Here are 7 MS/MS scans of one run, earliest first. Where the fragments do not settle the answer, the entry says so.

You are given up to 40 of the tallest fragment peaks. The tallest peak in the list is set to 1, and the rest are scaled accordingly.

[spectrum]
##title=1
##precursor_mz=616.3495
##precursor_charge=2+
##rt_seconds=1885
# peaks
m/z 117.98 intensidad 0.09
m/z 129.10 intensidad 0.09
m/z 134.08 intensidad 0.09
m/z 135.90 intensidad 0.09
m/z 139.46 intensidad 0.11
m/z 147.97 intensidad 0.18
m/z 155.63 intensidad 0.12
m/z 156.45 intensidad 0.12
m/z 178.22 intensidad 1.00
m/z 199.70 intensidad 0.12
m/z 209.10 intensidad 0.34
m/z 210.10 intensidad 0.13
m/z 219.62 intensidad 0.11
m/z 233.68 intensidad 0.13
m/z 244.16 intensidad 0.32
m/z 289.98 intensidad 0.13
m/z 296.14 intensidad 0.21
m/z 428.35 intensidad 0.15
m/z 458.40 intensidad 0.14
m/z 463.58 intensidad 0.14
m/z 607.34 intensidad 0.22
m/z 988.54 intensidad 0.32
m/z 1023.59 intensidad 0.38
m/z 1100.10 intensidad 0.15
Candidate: HASHISK(gg)LPK - 90%
Fragment ions:
| m/z | ion |
|---|---|
| 244.16 | y2 |
| 1023.59 | y8 |
| 209.10 | b2 |
| 296.14 | b3 |
| 988.54 | b8 |
| 129.10 | y1-H2O |
| 607.34 | precursor-H2O^2 |

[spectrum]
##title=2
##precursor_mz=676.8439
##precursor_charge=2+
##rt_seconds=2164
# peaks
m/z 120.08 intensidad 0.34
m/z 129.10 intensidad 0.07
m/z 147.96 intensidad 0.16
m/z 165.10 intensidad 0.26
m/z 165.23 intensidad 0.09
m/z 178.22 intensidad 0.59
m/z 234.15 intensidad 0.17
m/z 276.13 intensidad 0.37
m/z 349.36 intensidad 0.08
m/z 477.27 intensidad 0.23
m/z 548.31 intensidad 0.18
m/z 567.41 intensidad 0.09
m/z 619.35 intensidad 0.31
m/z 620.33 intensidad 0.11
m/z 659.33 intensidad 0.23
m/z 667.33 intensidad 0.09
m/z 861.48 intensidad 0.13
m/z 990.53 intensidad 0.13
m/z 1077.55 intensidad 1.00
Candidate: FQSEK(gg)AAGSVSK - 99%
Fragment ions:
| m/z | ion |
|---|---|
| 234.15 | y2 |
| 477.27 | y5 |
| 548.31 | y6 |
| 619.35 | y7 |
| 861.48 | y8 |
| 990.53 | y9 |
| 1077.55 | y10 |
| 276.13 | b2 |
| 129.10 | y1-H2O |
| 120.08 | imm. F |

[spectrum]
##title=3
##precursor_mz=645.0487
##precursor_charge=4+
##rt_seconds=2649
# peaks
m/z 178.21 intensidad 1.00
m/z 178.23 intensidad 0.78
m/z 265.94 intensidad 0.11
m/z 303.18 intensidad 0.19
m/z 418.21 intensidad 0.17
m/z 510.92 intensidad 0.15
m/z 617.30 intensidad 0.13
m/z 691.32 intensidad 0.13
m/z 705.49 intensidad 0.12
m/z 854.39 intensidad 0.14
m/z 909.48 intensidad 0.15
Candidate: ESRPENEEERPK(gg)QYSWDQR - 60%; alternatively anything else - 40%
Fragment ions:
| m/z | ion |
|---|---|
| 303.18 | y2 |
| 418.21 | y3 |
| 691.32 | y5 |
| 854.39 | y6 |

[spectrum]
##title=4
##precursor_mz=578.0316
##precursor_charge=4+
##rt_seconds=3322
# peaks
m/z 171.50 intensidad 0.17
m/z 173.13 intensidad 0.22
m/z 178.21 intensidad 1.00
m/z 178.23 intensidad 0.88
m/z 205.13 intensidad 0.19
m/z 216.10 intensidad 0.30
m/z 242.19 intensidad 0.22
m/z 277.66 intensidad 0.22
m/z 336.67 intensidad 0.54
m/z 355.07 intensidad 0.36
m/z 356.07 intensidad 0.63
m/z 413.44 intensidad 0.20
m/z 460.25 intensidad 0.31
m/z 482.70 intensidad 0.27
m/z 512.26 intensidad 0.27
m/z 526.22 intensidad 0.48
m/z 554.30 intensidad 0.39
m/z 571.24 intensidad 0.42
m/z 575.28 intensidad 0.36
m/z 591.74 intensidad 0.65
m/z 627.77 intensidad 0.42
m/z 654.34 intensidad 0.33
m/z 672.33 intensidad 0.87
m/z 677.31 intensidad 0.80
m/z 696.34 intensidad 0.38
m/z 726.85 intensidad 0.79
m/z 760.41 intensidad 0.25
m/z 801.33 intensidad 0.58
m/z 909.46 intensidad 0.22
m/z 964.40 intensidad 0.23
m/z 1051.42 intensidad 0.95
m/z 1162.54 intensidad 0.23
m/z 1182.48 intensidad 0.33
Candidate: IKVSK(gg)ASADLMSYC(cam)EEHAR - 85%; alternatively anything else - 15%
Fragment ions:
| m/z | ion |
|---|---|
| 512.26 | y4 |
| 801.33 | y6 |
| 964.40 | y7 |
| 482.70 | y7^2 |
| 1051.42 | y8 |
| 526.22 | y8^2 |
| 1182.48 | y9 |
| 591.74 | y9^2 |
| 242.19 | b2 |

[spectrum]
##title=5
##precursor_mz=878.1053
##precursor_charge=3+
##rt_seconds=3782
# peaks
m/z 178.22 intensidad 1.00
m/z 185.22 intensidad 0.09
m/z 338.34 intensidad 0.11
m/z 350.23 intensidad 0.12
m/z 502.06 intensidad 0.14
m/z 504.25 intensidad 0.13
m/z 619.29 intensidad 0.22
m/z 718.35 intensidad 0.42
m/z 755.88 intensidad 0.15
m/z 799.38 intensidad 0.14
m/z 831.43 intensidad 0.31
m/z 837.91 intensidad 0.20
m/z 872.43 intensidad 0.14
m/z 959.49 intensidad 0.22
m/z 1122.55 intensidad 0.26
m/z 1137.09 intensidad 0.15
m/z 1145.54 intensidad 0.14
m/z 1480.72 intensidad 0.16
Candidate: K(gg)TATQTGHTLLEDYQIVDNSQR - 90%
Fragment ions:
| m/z | ion |
|---|---|
| 504.25 | y4 |
| 619.29 | y5 |
| 718.35 | y6 |
| 831.43 | y7 |
| 959.49 | y8 |
| 1122.55 | y9 |
| 755.88 | b13^2 |
| 872.43 | precursor-NH3^3 |

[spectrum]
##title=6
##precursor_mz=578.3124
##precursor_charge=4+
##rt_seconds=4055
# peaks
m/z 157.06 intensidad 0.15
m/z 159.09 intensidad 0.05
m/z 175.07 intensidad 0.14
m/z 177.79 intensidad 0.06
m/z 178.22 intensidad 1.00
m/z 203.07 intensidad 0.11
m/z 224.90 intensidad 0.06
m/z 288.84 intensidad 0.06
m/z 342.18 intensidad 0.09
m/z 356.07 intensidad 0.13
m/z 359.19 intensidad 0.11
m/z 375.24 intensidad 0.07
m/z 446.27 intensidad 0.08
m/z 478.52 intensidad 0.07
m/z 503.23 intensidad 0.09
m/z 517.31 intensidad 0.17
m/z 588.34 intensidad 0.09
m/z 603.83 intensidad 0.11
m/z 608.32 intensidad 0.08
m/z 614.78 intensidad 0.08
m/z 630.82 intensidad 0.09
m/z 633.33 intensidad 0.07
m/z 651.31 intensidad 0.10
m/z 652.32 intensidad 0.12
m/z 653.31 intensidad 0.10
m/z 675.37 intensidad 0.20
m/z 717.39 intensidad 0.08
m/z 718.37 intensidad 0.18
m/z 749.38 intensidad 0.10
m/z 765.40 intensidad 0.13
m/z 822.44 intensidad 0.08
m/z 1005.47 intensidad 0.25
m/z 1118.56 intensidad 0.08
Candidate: QVLHGEALAGQAK(gg)AFSAAASLR - 90%
Fragment ions:
| m/z | ion |
|---|---|
| 375.24 | y3 |
| 446.27 | y4 |
| 517.31 | y5 |
| 588.34 | y6 |
| 675.37 | y7 |
| 822.44 | y8 |
| 603.83 | y11^2 |
| 359.19 | b7-H2O^2 |

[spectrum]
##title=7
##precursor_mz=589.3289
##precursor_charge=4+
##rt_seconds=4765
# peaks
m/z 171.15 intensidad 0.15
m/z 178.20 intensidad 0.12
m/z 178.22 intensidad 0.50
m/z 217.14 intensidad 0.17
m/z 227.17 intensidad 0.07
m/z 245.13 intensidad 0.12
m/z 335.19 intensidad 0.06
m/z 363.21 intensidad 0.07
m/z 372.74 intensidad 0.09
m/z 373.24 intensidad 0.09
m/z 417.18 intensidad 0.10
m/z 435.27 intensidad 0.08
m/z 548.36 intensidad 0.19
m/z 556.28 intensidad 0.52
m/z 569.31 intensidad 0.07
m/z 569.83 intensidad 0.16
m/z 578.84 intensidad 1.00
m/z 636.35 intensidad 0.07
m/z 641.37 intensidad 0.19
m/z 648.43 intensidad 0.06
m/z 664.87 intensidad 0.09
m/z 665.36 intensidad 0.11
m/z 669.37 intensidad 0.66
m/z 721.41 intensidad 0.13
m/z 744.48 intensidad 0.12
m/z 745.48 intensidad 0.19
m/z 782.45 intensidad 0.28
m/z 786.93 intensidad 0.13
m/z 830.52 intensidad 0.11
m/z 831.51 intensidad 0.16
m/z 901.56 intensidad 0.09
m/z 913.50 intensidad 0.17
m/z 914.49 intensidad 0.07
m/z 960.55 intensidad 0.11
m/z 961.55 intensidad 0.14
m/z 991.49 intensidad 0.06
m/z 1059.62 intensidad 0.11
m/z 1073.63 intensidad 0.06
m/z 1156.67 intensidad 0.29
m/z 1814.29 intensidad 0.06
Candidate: RGDINLLMLGDPGTAK(gg)SQLLK - 90%; alternatively RGDINLLMLGDPGTAKSQLLK(gg) - 5%
These differ only in where the modification sits.
Fragment ions, taking the likeliest candidate:
| m/z | ion |
|---|---|
| 830.52 | y6 |
| 901.56 | y7 |
| 1059.62 | y9 |
| 1156.67 | y10 |
| 578.84 | y10^2 |
| 636.35 | y11^2 |
| 664.87 | y12^2 |
| 721.41 | y13^2 |
| 786.93 | y14^2 |
| 556.28 | b5 |
| 669.37 | b6 |
| 335.19 | b6^2 |
| 782.45 | b7 |
| 913.50 | b8 |
| 569.83 | y10-H2O^2 |
| 641.37 | a6 |
| 217.14 | internal-LM-CO |
| 227.17 | internal-LL |
| 245.13 | internal-LM |
| 417.18 | internal-MLGD |
| 569.31 | internal-PGTAK(gg) |

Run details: This sample is of Homo sapiens origin. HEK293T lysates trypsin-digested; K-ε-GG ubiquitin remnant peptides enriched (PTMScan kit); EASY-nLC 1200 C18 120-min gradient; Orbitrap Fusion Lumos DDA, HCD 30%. Conditions of this sample: strain: HEK293T; material: cells; extract: K-ε-GG ubiquitin remnant peptide enrichment. The digesting enzyme was trypsin. The measurements used Orbitrap Fusion Lumos as the mass spectrometer and HCD for fragmentation.